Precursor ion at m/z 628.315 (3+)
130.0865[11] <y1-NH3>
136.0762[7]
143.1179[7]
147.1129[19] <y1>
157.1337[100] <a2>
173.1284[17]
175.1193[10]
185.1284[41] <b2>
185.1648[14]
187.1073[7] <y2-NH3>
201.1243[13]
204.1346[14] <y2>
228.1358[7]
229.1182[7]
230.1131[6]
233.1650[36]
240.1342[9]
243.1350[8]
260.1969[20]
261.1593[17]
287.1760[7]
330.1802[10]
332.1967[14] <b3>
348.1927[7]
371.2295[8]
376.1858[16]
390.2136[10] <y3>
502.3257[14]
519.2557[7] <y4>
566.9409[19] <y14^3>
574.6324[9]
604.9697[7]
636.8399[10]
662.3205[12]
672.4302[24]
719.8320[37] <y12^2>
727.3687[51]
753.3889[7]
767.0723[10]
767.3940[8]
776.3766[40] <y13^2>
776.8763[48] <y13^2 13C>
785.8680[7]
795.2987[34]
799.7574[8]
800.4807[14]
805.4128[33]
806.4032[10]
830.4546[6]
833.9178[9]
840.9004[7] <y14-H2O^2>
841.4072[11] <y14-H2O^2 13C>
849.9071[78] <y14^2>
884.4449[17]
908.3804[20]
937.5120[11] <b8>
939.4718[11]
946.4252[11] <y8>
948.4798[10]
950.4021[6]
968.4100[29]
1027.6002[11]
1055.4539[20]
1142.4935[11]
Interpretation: ALFLDVQKPSQDEWGK with a sodium ion in place of a proton (+21.982 Da); the site is not settled (confidence 90%)
Precursor neutral mass: 1881.923 Da

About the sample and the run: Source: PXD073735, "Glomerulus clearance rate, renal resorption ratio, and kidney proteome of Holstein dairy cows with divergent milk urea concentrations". The sample is from Bos taurus. Recorded for this sample: strain: German Holstein; material: kidney cortex and medulla; medium: total mixed ration, 15% crude protein. Enzymatic digestion was performed using trypsin. MS instrument: Q Exactive HF.